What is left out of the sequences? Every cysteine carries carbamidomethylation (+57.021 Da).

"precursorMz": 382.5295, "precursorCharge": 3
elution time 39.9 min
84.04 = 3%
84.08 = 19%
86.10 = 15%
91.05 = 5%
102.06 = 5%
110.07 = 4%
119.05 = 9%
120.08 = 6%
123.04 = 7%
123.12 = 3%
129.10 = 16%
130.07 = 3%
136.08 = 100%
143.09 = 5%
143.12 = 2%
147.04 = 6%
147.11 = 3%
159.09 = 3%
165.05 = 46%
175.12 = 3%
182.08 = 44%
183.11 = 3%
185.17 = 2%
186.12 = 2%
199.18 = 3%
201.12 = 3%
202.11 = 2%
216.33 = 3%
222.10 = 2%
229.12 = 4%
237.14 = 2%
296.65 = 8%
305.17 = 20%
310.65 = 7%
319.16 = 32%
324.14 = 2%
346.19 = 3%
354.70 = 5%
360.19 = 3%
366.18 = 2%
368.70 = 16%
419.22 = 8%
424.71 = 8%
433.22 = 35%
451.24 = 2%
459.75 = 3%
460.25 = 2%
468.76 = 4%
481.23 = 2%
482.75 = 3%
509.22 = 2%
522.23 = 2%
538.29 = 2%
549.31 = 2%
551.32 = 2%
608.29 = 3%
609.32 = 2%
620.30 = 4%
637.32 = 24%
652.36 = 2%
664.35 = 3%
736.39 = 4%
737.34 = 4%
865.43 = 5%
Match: KGQWHVEVY (confidence 98%)
Precursor error: +0.1 ppm; Explained intensity: 61%; Backbone bonds with an ion: 5 of 8; Taxon: Ectocarpus siliculosus; Neutral mass: 1144.567 Da; Order taken from the database: K1-G2, Q3-H5
Labelled peaks: 84.04 [immonium E-H2O] | 84.08 [immonium K-NH3] | 102.06 [immonium E] | 110.07 [immonium H] | 136.08 [immonium Y] | 159.09 [immonium W] | 182.08 [y_1] | 186.12 [b_2] | 201.12 [int(VE-CO)] | 229.12 [int(VE)] | 237.14 [int(HV)] | 310.65 [b_5-NH3 2+] | 319.16 [b_5 2+] | 324.14 [int(WH)] | 360.19 [b_6-NH3 2+] | 366.18 [int(HVE)] | 368.70 [b_6 2+] | 424.71 [b_7-NH3 2+] | 433.22 [b_7 2+] | 482.75 [b_8 2+] | 509.22 [int(GQWH)] | 609.32 [a_5] | 620.30 [b_5-NH3] | 637.32 [b_5] | 736.39 [b_6] | 865.43 [b_7]

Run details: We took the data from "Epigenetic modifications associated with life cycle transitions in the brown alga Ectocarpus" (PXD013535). The sample was sourced from Ectocarpus siliculosus. Conditions of this sample: strain: Ec32; material: histones from isolated nuclei; extract: acid-extracted histones, SDS-PAGE gel band, protease digest. The protease used was trypsin. These are HCD spectra acquired on Q Exactive HF-X.